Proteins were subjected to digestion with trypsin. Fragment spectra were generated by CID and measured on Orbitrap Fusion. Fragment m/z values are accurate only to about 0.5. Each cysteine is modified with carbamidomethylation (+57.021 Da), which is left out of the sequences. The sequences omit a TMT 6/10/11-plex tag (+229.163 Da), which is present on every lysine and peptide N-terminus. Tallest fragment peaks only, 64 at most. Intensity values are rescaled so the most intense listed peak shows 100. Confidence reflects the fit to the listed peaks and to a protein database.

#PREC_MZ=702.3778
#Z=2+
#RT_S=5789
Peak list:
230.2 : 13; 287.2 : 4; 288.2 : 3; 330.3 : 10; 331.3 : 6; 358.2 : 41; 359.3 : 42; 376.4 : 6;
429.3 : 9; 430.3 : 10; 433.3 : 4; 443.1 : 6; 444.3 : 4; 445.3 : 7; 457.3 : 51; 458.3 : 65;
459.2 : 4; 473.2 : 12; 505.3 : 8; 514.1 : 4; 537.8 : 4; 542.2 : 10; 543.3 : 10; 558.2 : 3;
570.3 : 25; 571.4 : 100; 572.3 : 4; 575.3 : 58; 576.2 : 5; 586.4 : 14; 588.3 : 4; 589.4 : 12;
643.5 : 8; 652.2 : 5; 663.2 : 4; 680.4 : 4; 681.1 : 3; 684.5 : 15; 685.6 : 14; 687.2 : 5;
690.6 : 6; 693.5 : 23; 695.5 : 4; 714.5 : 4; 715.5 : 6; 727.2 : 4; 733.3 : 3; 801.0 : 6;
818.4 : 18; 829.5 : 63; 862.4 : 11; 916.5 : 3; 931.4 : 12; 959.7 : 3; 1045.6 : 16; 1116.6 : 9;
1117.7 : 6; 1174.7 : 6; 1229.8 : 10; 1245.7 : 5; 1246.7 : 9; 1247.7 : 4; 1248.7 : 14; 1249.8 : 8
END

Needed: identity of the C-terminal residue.
Arginine (R).

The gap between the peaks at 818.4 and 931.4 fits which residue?
Difference 113.0, in line with leucine or isoleucine (L/I) (residue mass 113.1).

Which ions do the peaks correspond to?
359.3 (y3+), 575.3 (y5+), 818.4 (y8+), 931.4 (y9+), 287.2 (b1+), 473.2 (b2+), 586.4 (b3+), 643.5 (b4+), 714.5 (b5+), 829.5 (b6+), 916.5 (b7+), 1045.6 (b8+), 1116.6 (b9+), 1229.8 (b10+), 457.3 (y9-H2O++), 445.3 (a2+), 693.5 (prec-H2O++), 576.2 (y5+ isotope)

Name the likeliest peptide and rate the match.
GWLGADSEALR (confident, 99%)

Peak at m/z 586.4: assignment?
Identity of m/z 586.4: b3+ - the first 3 residues (GWL), charge 1+.

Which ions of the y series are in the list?
y3, y5, y8 and y9.